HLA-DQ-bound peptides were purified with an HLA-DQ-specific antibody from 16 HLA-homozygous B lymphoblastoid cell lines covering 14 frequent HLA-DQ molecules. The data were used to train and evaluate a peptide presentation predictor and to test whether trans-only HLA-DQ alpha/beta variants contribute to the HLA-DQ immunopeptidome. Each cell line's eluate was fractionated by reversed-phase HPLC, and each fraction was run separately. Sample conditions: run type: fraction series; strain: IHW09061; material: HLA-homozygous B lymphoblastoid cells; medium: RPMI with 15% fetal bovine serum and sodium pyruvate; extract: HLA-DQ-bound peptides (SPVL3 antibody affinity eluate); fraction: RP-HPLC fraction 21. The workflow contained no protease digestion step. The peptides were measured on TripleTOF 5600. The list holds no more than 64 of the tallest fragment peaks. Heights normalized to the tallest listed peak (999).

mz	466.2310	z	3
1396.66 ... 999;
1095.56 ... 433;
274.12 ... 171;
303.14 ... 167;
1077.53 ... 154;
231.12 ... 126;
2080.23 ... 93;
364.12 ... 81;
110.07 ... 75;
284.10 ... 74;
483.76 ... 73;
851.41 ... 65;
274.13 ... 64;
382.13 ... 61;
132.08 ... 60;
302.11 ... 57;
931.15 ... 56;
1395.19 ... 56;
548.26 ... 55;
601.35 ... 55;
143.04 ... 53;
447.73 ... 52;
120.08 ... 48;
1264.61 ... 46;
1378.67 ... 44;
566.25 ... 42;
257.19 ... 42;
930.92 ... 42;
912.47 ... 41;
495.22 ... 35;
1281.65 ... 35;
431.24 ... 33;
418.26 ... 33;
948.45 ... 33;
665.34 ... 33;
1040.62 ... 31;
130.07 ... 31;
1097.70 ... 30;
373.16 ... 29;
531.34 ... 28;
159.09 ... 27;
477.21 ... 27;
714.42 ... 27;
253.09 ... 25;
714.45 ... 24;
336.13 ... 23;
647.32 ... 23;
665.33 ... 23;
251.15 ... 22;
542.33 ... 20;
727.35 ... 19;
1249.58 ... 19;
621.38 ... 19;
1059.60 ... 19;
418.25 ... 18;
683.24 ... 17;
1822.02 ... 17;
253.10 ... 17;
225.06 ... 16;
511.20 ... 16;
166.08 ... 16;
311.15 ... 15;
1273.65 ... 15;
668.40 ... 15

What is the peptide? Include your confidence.
DWEDHLAVKHF
Match confidence: firm, 99%
Close rivals: none close

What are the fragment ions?
110.07 = H immonium; 120.08 = F immonium; 159.09 = W immonium; 166.08 = y1; 274.12 = a2; 284.10 = b2-H2O; 302.11 = b2; 303.14 = y2; 364.12 = EDH-H2O internal; 382.13 = EDH internal; 431.24 = y3; 483.76 = y8(2+); 495.22 = EDHL internal; 601.35 = y5; 683.24 = b5; 714.42 = y6; 948.45 = b8-H2O; 1077.53 = b9-NH3; 1095.56 = y9; 1264.61 = y10-NH3; 1281.65 = y10; 1396.66 = precursor

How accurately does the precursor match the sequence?
The calculated m/z comes out at 466.2263, for an error of +10.0 ppm.

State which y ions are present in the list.
y1, y2, y3, y5, y6, y8, y9 and y10.

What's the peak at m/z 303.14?
Ion y2 is the peak at m/z 303.14: the last 2 residues (HF), charge 1+.